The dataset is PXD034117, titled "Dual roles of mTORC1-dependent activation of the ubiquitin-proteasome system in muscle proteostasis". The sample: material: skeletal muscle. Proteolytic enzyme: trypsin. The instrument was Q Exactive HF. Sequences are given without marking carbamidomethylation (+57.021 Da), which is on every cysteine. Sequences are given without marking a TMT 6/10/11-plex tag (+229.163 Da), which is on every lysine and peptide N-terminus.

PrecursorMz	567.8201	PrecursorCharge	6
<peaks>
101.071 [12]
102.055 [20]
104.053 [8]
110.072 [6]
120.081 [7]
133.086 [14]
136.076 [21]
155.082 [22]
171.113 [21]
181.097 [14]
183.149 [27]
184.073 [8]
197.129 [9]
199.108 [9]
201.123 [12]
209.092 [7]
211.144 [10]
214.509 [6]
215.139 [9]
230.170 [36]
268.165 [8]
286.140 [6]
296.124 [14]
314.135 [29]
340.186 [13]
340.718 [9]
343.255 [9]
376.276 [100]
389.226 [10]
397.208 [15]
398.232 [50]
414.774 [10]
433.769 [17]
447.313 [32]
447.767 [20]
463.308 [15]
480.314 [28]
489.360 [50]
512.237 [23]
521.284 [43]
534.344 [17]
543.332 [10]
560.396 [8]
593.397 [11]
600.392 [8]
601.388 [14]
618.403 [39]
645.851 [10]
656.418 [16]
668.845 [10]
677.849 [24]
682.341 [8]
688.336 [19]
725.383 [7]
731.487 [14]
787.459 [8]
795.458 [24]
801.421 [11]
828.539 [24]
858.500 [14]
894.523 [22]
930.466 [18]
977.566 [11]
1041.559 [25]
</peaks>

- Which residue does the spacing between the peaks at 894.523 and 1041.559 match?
  Gap: 147.036 | Match: methionine (M) with oxidation | Residue mass: 147.035

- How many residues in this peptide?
  Peptide length = 27 residues.

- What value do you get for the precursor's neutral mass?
  3400.877 Da, i.e. (m/z − 1.00728) × 6.

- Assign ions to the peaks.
  y1+ +K 376.276
y2+ +L 489.360
y3+ +E 618.403
y4+ +L 731.487
y5+ +P 828.539
y5++ 414.774
b1+ +I 343.255
b2+ +H 480.314
b3+ +I 593.397
b4++ +S 340.718
b5+ +D 795.458
b5++ 398.232
b6+ +V 894.523
b6++ 447.767
b7+ +M[Oxidation] 1041.559
b7++ 521.284
b10++ +PTD 677.849
y3-H2O+ 600.392
b5-H2O++ 389.226
b7-CH4SO+ 977.566
b10-H2O++ 668.845
b11-H2O++ 725.383
int PG 155.082
int GL 171.113
int PT-H2O 181.097
int LP-CO 183.149
int PT 199.108
int IS 201.123
int LP 211.144
int LPG 268.165
int DLG 286.140
int PTD-H2O 296.124
int PTD 314.135
int PLE 340.186
int PGLE 397.208
int PGLED 512.237
Imm-Q 101.071
Imm-E 102.055
Imm-M 104.053
Imm-H 110.072
intact tag 230.170

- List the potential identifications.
  IHISDVM[Oxidation]PTDLPGLEDLGVQPTPLELK (prob. 99%)
Another precursor seems to contribute: DIDDLELTLAK (3+, m/z 568.67): y2+ 447.313, y3+ 560.396, b4+ 688.336, b5+ 801.421, b6+ 930.466